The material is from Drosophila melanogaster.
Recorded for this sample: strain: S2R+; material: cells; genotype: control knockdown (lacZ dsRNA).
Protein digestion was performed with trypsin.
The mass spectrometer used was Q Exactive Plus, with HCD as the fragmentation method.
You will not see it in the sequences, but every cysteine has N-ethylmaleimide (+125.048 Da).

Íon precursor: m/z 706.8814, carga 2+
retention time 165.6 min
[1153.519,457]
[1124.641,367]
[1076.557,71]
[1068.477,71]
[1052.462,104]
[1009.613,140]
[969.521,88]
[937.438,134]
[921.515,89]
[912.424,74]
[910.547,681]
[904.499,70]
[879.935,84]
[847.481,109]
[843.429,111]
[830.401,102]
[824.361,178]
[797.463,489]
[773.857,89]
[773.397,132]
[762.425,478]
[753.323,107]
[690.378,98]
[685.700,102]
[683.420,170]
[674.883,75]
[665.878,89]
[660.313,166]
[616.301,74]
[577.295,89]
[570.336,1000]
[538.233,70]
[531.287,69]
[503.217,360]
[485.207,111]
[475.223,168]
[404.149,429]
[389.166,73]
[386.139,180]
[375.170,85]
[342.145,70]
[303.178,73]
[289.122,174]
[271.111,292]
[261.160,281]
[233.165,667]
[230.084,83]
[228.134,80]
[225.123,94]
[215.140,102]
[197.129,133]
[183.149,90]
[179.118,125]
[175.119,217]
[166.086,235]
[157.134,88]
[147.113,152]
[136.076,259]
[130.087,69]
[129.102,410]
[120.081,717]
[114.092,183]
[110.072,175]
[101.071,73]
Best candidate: [Acetyl]-VM[Oxidation]DVLNIPAVQR, probability 0.80
Neutral mass: 1411.748 Da
Fragment annotation:
  570.336 y5+
  910.547 y8+
  797.463 y7+
  404.149 b3+
  1124.641 y10+
  503.217 b4+
  271.111 b2-H2O+
  175.119 y1+
  114.092 a1+
  386.139 b3-H2O+
  289.122 b2+
  683.420 y6+
  475.223 a4+
  1009.613 y9+
  485.207 b4-H2O+
  843.429 b7+
  225.123 b2-CH4SO+
  228.134 internal LN
  674.883 prec-CH4SO++
  616.301 b5+
  101.071 immonium Q
  303.178 y2+